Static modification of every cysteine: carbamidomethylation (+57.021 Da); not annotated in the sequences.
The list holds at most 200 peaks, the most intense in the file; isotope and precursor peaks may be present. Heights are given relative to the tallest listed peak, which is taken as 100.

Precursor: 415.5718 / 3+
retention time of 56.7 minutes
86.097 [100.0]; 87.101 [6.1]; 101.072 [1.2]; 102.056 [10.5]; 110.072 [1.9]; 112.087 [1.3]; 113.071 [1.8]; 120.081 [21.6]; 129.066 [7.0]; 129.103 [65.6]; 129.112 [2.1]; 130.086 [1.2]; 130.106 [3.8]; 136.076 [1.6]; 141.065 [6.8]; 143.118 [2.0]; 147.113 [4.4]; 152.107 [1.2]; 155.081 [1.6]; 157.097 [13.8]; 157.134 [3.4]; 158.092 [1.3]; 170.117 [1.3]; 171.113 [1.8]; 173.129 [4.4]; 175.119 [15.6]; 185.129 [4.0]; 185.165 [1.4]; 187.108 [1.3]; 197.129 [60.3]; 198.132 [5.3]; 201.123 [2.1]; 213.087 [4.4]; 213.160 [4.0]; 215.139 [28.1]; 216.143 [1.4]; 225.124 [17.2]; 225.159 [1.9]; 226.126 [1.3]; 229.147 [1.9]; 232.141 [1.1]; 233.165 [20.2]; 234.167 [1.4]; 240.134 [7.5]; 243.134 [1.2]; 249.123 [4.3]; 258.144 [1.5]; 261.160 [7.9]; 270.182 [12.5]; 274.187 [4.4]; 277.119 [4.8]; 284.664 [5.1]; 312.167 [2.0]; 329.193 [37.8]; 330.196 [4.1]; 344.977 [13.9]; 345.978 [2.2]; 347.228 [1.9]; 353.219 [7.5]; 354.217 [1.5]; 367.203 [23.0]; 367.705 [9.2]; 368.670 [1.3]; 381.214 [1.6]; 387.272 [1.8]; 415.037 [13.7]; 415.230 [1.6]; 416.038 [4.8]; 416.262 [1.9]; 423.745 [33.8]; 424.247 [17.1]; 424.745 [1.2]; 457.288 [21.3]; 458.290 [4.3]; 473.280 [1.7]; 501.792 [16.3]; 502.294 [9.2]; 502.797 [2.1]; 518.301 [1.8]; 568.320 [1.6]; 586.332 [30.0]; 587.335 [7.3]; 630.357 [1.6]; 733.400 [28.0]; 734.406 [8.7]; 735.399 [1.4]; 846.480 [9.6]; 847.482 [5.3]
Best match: ELGVLFEKPGR [confident, 99%]
Theoretical neutral mass: 1243.6925 Da | Mass error: +0.9 ppm | Share of listed intensity explained: 79% | Backbone bonds with an ion: 9 of 10 | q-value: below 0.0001 | Neutral mass: 1243.694 Da
Ion assignments:
y1+ 175.119
y2+ 232.141
y3+ 329.193
y4+ 457.288
y4++ 229.147
y5+ 586.332
y6+ 733.400
y6++ 367.203
y7+ 846.480
y7++ 423.745
y8++ 473.280
y9++ 501.792
b2+ 243.134
y1-NH3+ 158.092
y3-NH3+ 312.167
y5-H2O+ 568.320
y5-H2O++ 284.664
b2-H2O+ 225.124
b4-H2O+ 381.214
a1+ 102.056
a2+ 215.139
internal GV-CO 129.103
internal LG-CO 143.118
internal PG 155.081
internal GV 157.097
internal LG 171.113
internal VL-CO 185.165
internal VL 213.160
internal LF-CO 233.165
internal EK-H2O 240.134
internal FE-CO 249.123
internal EK 258.144
internal LF 261.160
internal LGV 270.182
internal FE 277.119
internal LFEK 518.301
imm L/I 86.097
imm R-NH3 112.087
imm F 120.081
imm R 129.112
imm L/I isotope 87.101
internal GV-CO isotope 130.106
a2+ isotope 216.143
b2-H2O+ isotope 226.126
internal LF-CO isotope 234.167
y3+ isotope 330.196
y6++ isotope 367.705
y7++ isotope 424.247
y7++ 2nd isotope 424.745
y4+ isotope 458.290
y9++ isotope 502.294
y9++ 2nd isotope 502.797
y5+ isotope 587.335
y6+ isotope 734.406
y7+ isotope 847.482

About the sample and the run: The sample was obtained from Paracoccus denitrificans PD1222. Conditions of this sample: strain: PD1222; material: cells; time: mid-exponential phase; extract: SDS lysate, tryptic peptides (SP3). Proteolysis was carried out with trypsin. The data come from Q Exactive.